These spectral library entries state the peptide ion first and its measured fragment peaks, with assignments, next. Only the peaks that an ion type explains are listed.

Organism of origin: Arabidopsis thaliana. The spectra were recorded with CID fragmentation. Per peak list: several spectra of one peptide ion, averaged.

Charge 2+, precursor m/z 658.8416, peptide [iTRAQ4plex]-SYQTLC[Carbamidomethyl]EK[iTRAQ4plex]
523.2708 = 94 b3
580.2966 = 85 y3
606.3181 = 37 b4-H2O
693.3690 = 69 y4
719.3988 = 22 b5-H2O
737.4048 = 28 b5
794.4202 = 100 y5
897.4323 = 12 b6
1026.4309 = 57 b7
1085.5112 = 68 y7
Certainty: near certain, 99%

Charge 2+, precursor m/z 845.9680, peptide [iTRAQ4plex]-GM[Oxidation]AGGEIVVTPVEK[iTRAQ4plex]
599.2948 = 18 b6-CH4SO
616.3729 = 100 y4
663.2998 = 40 b6
717.4319 = 78 y5
816.4938 = 58 y6
910.5136 = 16 b9-CH4SO
915.5585 = 63 y7
974.4997 = 55 b9
1028.6415 = 33 y8
1075.5107 = 27 b10
1157.6663 = 7 y9
1271.7209 = 16 b12
1342.8112 = 7 y12
1400.6770 = 8 b13
Certainty: near certain, 99%